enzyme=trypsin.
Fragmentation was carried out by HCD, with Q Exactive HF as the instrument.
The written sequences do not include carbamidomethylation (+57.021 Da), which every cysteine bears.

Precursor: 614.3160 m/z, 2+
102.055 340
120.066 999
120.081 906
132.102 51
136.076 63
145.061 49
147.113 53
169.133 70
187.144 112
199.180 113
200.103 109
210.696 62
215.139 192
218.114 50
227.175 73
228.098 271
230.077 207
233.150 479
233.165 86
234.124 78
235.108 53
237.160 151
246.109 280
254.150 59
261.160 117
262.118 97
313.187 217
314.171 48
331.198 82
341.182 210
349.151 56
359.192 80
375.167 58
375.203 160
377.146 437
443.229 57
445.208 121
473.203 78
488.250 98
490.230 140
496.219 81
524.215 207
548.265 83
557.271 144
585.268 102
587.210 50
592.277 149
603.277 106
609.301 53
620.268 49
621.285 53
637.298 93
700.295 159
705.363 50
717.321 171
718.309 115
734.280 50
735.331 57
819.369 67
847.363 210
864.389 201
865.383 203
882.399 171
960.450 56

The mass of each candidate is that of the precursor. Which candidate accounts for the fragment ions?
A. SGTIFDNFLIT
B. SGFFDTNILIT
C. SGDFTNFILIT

Choice A (SGTIFDNFLIT).

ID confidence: very strong, 99%
Assigned peaks:
y1-H2O 102.055
y1 120.066
imm. F 120.081
b2 145.061
int LI-CO 199.180
y2-H2O 215.139
a3 218.114
int LI 227.175
b3-H2O 228.098
int DN 230.077
y2 233.150
int IF-CO 233.165
int NF-CO 234.124
b3 246.109
int IF 261.160
int NF 262.118
a4 331.198
b4-H2O 341.182
b4 359.192
int NFL 375.203
int FDN 377.146
b5-H2O 488.250
int IFDN 490.230
int FDNF 524.215
b6-H2O 603.277
b6 621.285
b7-H2O 717.321
b7-NH3 718.309
b7 735.331
b8-H2O 864.389
b8-NH3 865.383
b8 882.399